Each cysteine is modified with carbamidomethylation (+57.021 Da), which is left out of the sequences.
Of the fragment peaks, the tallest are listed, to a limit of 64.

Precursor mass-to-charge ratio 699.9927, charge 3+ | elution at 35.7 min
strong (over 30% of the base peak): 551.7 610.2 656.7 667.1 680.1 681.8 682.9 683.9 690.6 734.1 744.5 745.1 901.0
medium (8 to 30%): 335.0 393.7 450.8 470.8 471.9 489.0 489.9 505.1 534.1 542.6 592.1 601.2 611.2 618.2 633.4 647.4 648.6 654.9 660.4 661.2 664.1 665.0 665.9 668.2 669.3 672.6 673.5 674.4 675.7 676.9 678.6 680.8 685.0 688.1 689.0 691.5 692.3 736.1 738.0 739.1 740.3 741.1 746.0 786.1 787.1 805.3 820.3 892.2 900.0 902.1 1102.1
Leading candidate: AINPTLECNGQNPAEAQDR, probability 90%
Elemental formula: C84H136N28O33S | Calculated monoisotopic mass: 2096.9545 Da | Mass error: +0.8 ppm | Share of listed intensity explained: 24% | Bonds covered: 6 of 18 | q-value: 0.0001
Peak labels:
m/z 489.0: y4+
m/z 618.2: y5+ +E
m/z 689.0: y6+ +A
m/z 786.1: y7+ +P
m/z 680.1: y12++
m/z 745.1: y13++ +E
m/z 610.2: b6+
m/z 656.7: b12++
m/z 805.3: b15++ +PAE
m/z 592.1: b6-H2O+
m/z 489.9: y4+ 13C
m/z 611.2: b6+ 13C
m/z 787.1: y7+ 13C

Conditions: Proteins were proteolysed with trypsin. Fragmentation was carried out by CID. Fragment masses are of low resolution, good to about 0.5 m/z.